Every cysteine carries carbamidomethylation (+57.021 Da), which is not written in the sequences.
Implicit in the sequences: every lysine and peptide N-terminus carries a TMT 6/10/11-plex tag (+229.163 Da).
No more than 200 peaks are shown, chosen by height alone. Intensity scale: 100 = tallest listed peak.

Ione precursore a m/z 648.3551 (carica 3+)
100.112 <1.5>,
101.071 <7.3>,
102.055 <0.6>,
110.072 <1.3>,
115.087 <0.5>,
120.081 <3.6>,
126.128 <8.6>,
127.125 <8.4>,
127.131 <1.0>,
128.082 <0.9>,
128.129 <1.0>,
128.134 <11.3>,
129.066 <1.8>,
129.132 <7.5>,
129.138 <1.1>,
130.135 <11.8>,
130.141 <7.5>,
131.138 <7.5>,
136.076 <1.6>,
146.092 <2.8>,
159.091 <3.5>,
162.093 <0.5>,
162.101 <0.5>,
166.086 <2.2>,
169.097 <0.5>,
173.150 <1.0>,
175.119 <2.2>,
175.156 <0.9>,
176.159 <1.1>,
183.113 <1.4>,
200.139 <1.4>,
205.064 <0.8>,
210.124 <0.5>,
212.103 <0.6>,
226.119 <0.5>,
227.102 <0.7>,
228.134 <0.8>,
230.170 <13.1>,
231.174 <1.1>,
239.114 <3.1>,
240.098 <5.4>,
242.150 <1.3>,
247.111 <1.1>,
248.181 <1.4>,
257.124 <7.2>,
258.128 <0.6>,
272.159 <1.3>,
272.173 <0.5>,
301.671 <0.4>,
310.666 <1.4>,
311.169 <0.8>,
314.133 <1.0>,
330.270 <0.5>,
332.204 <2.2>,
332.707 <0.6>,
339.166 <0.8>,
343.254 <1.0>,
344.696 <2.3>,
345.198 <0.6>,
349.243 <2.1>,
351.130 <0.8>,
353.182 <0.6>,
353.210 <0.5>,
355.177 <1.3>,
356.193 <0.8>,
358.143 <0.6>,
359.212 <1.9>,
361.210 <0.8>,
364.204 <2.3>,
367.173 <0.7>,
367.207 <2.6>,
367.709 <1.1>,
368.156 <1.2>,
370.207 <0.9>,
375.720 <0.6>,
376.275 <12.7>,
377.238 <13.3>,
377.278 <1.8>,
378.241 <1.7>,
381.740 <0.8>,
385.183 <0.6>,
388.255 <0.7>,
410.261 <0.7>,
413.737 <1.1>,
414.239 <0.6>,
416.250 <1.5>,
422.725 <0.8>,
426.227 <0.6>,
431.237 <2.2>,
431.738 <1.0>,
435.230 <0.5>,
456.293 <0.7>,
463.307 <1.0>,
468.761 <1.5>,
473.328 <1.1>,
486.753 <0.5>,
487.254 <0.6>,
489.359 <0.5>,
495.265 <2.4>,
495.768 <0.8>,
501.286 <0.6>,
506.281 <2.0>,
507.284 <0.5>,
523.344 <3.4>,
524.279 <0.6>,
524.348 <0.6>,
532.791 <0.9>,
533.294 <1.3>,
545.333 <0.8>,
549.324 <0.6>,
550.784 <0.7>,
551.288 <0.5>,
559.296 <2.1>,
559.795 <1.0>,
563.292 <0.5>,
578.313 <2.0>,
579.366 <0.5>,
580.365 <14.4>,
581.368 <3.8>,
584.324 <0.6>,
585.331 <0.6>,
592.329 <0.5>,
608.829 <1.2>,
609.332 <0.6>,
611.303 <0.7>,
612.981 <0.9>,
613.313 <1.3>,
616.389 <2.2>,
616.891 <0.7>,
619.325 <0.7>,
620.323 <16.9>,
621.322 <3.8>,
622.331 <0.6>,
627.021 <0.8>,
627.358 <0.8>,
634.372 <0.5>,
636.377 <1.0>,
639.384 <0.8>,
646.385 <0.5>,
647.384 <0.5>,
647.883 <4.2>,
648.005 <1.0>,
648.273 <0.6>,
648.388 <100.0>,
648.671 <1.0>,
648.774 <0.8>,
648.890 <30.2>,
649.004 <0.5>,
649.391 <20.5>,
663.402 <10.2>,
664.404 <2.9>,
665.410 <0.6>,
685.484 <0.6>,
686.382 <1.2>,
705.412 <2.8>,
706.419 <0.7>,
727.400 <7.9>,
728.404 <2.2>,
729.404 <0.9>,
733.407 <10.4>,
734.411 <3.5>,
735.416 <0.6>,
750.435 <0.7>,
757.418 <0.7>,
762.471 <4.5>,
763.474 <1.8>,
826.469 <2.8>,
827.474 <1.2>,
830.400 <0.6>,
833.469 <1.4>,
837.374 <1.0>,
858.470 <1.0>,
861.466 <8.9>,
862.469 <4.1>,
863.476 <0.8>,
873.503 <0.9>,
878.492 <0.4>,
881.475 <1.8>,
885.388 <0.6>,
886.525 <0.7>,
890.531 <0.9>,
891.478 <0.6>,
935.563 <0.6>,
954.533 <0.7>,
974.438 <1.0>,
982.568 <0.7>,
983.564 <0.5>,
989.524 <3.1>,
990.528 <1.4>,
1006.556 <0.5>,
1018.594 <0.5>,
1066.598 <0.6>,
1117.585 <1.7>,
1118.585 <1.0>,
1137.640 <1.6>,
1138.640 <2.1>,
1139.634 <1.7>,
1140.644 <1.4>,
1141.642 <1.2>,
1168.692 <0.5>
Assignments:
* 376.275 = y1 +K
* 523.344 = y2 +F
* 580.365 = y3 +G
* 727.400 = y4 +M[+15.9949]
* 364.204 = y4++
* 826.469 = y5 +V
* 413.737 = y5++
* 954.533 = y6 +Q
* 359.212 = b1 +E
* 506.281 = b2 +F
* 620.323 = b3 +N
* 733.407 = b4 +I
* 861.466 = b5 +Q
* 989.524 = b6 +Q
* 1117.585 = b7 +Q
* 663.402 = y4-CH4SO
* 332.204 = y4-CH4SO++
* 762.471 = y5-CH4SO
* 381.740 = y5-CH4SO++
* 890.531 = y6-CH4SO
* 1018.594 = y7-CH4SO
* 592.329 = a3
* 705.412 = a4
* 833.469 = a5
* 627.021 = parent-CH4SO+++
* 356.193 = int(NIQ)
* 370.207 = int(IQQ)
* 385.183 = int(QQQ)
* 101.071 = imm Q
* 102.055 = imm E
* 120.081 = imm F
* 230.170 = intact tag
* 126.128 = reporter
* 127.125 = reporter
* 127.131 = reporter
* 128.129 = reporter
* 128.134 = reporter
* 129.132 = reporter
* 129.138 = reporter
* 130.135 = reporter
* 130.141 = reporter
* 131.138 = reporter
* 231.174 = intact tag iso1
* 332.707 = y4-CH4SO++ iso1
* 377.278 = y1 iso1
* 414.239 = y5++ iso1
* 507.284 = b2 iso1
* 524.348 = y2 iso1
* 581.368 = y3 iso1
* 621.322 = b3 iso1
* 622.331 = b3 iso2
* 627.358 = parent-CH4SO+++ iso1
* 664.404 = y4-CH4SO iso1
* 665.410 = y4-CH4SO iso2
* 706.419 = a4 iso1
* 728.404 = y4 iso1
* 729.404 = y4 iso2
* 734.411 = b4 iso1
* 735.416 = b4 iso2
* 763.474 = y5-CH4SO iso1
* 827.474 = y5 iso1
* 862.469 = b5 iso1
* 863.476 = b5 iso2
* 990.528 = b6 iso1
* 1118.585 = b7 iso1
Peptide matches:
1. EFNIQQQVM[+15.9949]GFK (0.99)
Modified residues: oxidation on M9
Calculated monoisotopic mass: 1942.0388 Da
Error: +2.4 ppm
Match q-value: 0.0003
Observed mass: 1942.043 Da

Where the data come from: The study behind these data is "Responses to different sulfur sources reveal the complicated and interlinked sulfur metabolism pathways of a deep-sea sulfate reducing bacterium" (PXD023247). The sample was obtained from Oceanidesulfovibrio marinus. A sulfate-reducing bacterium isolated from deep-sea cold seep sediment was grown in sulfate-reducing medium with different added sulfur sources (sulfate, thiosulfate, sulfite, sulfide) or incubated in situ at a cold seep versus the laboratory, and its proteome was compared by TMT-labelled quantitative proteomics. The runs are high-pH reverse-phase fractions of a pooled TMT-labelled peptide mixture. Conditions of this sample: run type: fraction series; strain: CS1; material: cells. For digestion, trypsin was used. These are HCD spectra acquired on Q Exactive Plus.